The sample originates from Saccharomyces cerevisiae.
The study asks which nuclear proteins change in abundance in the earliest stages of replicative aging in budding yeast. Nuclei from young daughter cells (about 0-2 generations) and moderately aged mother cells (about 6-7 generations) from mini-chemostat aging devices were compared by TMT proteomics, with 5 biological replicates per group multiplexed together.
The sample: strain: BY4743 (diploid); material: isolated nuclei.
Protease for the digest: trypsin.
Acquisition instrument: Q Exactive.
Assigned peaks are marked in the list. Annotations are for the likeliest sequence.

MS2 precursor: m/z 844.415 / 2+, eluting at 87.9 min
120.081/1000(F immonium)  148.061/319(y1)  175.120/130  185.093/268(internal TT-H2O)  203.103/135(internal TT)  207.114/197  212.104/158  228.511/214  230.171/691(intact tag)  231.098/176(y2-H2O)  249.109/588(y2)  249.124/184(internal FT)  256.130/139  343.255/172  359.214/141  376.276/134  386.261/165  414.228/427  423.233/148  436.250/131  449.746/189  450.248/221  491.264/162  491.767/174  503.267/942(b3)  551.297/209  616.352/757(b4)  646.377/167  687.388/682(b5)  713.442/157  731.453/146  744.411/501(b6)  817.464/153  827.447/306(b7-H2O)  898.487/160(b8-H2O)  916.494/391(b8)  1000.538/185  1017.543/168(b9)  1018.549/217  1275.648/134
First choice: [TMT6plex]-TGDLAGTATTSSFTE
Confidence: very high
PTMs: a TMT 6/10/11-plex tag on the N-terminus
Cleavages seen: 8 of 14
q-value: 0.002
Protein match: Isocitrate dehydrogenase [NAD] subunit 2, mitochondrial (IDH2, P28241)